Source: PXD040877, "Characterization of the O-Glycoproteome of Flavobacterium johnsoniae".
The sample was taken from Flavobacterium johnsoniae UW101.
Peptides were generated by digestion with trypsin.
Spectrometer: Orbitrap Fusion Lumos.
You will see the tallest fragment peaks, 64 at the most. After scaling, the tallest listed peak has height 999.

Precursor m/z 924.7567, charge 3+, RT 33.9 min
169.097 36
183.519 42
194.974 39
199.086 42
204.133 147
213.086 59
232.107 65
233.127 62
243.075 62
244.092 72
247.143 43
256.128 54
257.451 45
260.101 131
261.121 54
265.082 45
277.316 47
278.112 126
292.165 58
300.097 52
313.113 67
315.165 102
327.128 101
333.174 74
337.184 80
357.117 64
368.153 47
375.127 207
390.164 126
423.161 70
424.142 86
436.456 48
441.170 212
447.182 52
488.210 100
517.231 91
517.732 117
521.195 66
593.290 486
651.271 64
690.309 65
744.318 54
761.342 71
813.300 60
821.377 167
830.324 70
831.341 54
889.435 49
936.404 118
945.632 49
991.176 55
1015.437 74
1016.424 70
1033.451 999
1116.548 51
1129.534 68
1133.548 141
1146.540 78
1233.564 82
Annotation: [(1033.451, "y9"), (593.290, "y5"), (441.170, "internal-PDNN"), (375.127, "b3"), (821.377, "y7"), (204.133, "y2"), (1133.548, "b10"), (260.101, "b2"), (278.112, "internal-YN"), (390.164, "internal-PYE"), (936.404, "y8"), (517.732, "y9 2+ iso1"), (315.165, "y3-H2O"), (327.128, "internal-PDN"), (488.210, "b4"), (517.231, "y9 2+"), (1233.564, "y11"), (1146.540, "y10"), (1015.437, "y9-H2O"), (333.174, "y3"), (244.092, "internal-NE"), (761.342, "b13-H2O 2+"), (1016.424, "y9-NH3"), (232.107, "a2"), (690.309, "y6-NH3"), (357.117, "b3-H2O"), (651.271, "b5"), (233.127, "internal-PY-CO"), (213.086, "internal-PD"), (292.165, "internal-YK"), (256.128, "internal-PAS"), (261.121, "internal-PY"), (447.182, "internal-PYEG"), (169.097, "internal-PA")]
First choice: GW(+15.99)DLYKPASVYNESLPDNNPYEGK - fair